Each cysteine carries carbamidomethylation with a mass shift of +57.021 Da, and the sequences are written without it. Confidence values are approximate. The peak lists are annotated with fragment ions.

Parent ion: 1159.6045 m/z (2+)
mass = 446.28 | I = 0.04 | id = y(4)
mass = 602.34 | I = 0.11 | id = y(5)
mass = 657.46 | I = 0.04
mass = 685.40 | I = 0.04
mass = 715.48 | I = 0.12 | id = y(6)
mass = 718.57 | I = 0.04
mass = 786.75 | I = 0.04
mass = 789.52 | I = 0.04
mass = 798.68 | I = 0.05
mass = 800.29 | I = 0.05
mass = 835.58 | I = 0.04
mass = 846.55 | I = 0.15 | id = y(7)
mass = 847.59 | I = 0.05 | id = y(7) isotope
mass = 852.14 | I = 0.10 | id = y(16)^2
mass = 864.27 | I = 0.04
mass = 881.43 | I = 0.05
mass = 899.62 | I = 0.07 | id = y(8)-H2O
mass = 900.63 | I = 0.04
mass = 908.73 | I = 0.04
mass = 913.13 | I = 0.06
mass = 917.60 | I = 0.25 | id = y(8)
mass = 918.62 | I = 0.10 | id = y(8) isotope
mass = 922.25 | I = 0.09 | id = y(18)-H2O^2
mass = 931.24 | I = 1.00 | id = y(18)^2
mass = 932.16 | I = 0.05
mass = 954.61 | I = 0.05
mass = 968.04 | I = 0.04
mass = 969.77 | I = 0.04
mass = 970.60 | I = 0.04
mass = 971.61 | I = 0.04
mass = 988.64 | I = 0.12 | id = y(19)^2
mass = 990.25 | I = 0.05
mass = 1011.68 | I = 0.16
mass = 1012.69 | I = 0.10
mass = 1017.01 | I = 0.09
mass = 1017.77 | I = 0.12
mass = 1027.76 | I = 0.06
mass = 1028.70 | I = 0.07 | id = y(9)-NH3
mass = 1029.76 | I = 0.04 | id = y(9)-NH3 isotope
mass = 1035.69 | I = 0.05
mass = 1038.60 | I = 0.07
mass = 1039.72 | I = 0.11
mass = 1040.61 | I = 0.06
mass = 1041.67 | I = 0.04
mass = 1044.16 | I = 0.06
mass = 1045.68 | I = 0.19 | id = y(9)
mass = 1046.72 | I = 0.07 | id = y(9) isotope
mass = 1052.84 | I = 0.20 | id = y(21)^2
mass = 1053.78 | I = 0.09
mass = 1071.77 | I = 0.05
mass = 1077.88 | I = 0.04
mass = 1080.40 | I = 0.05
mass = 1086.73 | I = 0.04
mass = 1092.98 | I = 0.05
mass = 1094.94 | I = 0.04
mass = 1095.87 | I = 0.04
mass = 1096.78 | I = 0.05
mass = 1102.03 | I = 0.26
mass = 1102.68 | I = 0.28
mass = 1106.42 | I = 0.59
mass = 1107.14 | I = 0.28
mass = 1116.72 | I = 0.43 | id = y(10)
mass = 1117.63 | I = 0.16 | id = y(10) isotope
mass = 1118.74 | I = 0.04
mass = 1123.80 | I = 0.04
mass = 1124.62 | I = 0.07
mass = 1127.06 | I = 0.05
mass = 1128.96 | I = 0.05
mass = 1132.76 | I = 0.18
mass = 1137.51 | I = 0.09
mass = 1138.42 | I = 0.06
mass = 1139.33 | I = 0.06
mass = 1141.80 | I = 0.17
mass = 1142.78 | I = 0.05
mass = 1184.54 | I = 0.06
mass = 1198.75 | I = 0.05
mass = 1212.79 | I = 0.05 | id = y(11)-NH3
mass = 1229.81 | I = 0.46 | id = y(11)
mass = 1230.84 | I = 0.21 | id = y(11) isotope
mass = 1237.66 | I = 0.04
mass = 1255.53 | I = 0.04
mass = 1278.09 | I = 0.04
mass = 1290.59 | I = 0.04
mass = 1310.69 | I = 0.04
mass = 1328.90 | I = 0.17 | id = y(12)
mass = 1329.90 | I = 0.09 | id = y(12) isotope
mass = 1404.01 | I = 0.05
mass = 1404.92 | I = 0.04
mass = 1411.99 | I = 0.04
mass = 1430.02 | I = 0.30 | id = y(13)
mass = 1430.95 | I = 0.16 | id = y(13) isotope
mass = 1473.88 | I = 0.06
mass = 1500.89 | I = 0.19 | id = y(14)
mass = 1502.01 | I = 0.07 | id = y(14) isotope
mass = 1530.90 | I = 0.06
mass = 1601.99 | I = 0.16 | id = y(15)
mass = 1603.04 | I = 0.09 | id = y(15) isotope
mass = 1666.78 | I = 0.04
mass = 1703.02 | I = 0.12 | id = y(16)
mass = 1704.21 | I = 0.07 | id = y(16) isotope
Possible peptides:
1. DVAGDGTTTATVLAQAMIREGLK (confidence 99%)
Modified residues: none
Chemical formula: C97H168N28O35S
Monoisotopic mass: 2317.1948 Da
Share of listed intensity explained: 52%
Taxon: Bacillus subtilis
Precursor neutral mass: 2317.194 Da

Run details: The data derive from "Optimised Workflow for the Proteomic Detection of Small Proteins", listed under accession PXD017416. Taxon: Bacillus subtilis subsp. subtilis str. 168. Sample conditions: strain: 168 trp+; material: cells (intracellular proteins); extract: Lys-C digest; method: LTQ Orbitrap Elite, CID. The experiment used CID for fragmentation. Fragment masses are of low resolution, good to about 0.5 m/z.